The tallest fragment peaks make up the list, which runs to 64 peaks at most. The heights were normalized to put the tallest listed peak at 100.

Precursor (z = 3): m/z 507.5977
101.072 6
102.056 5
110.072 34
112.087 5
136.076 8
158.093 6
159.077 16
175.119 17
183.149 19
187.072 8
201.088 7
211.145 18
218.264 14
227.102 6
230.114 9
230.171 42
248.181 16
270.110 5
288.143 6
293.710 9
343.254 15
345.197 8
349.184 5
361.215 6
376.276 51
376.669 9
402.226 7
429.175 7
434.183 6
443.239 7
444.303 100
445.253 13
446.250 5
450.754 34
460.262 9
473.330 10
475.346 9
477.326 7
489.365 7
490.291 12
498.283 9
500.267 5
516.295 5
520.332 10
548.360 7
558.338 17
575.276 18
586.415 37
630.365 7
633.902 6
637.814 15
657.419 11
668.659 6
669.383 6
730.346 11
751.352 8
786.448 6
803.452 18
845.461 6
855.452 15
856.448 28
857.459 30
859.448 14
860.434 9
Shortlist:
  [TMT6plex]-TELGSQTPESSR [0.90]
Precursor mass error: +2.1 ppm
Bond coverage: 6 of 11
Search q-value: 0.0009
Species: Rattus norvegicus
Fragment ions: y1 +R 175.119, y3 +SS 349.184, y5 +PE 575.276, y5²⁺ 288.143, b2 +[TMT6plex]-TE 460.262, b4 +LG 630.365, b6 +SQ 845.461, y1-NH3 158.093, immonium Q 101.072, immonium E 102.056, immonium R-NH3 112.087, whole tag 230.171

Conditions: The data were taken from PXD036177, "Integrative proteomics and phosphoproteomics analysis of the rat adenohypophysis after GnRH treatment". Organism(s): Rattus norvegicus. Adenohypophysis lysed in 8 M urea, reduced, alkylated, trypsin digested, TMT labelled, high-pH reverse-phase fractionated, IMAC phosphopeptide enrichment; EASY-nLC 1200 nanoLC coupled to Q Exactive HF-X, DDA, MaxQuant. Sample conditions: material: adenohypophysis; multiplexed conditions: negative control and GnRH (gonadorelin) treated. Proteolytic enzyme: trypsin. The spectra were recorded with HCD fragmentation.